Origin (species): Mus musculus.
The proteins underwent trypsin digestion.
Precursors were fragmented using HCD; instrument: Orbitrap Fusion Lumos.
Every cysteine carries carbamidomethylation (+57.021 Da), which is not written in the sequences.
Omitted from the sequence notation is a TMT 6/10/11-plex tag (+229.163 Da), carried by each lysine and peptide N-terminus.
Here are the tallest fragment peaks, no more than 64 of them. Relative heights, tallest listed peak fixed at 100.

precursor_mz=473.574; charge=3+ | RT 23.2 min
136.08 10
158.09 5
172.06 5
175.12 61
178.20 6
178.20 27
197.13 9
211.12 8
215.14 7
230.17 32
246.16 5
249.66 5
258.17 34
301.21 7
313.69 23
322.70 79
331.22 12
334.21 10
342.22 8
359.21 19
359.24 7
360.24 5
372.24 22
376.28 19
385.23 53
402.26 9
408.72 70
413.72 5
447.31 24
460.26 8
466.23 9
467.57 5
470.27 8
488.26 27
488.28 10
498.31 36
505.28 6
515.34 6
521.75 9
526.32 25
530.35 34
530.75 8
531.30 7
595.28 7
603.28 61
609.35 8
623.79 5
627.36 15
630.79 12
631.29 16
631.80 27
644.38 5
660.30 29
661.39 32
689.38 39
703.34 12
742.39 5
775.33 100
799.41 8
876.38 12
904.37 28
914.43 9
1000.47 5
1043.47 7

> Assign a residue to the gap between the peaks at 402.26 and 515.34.
The step is 113.08; leucine or isoleucine (L/I) has residue mass 113.08 and matches it.

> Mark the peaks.
175.12 [y1]; 331.22 [y2]; 402.26 [y3]; 515.34 [y4]; 258.17 [y4++]; 644.38 [y5]; 322.70 [y5++]; 408.72 [y7++]; 466.23 [y8++]; 530.75 [y9++]; 359.21 [b1]; 488.26 [b2]; 603.28 [b3]; 660.30 [b4]; 775.33 [b5]; 904.37 [b6]; 158.09 [y1-NH3]; 385.23 [y3-NH3]; 498.31 [y4-NH3]; 249.66 [y4-NH3++]; 627.36 [y5-NH3]; 313.69 [y5-H2O++]; 742.39 [y6-NH3]; 799.41 [y7-NH3]; 914.43 [y8-NH3]; 1043.47 [y9-NH3]; 521.75 [y9-H2O++]; 460.26 [a2]; 876.38 [a6]; 467.57 [precursor-H2O+++]; 470.27 [ELAR internal]; 230.17 [cleaved tag]

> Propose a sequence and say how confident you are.
#1 EEDGDELARR [99%]